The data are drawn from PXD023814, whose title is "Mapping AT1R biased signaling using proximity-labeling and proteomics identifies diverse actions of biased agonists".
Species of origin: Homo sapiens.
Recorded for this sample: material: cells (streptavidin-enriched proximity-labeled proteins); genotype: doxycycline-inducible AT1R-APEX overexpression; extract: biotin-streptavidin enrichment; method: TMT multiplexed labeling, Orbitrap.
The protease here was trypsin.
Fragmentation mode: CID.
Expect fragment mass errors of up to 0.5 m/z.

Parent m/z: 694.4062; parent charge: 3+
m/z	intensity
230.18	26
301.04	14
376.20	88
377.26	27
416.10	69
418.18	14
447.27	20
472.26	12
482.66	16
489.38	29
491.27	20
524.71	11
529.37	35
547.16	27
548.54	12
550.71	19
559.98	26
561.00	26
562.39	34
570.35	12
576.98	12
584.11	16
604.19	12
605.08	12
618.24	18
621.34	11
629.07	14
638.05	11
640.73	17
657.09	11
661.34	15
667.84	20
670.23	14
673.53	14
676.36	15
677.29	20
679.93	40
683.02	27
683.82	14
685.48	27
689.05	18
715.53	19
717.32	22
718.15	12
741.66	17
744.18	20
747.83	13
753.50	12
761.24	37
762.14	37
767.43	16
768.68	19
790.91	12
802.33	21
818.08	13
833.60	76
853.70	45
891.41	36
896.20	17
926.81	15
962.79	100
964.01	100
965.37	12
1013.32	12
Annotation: 301.04 -> b1; 376.20 -> y1; 377.26 -> y1 isotope; 416.10 -> b2; 447.27 -> y2; 529.37 -> b3; 761.24 -> b12 2+; 802.33 -> b5; 818.08 -> b13 2+; 833.60 -> y13 2+; 853.70 -> b14 2+; 891.41 -> y14 2+
Ranking:
1) [TMT6plex]-ADIWSLGITAIELAK[TMT6plex] plus a sodium ion in place of a proton (+21.982 Da), site not determined - high, 90%
Measured neutral mass: 2080.197 Da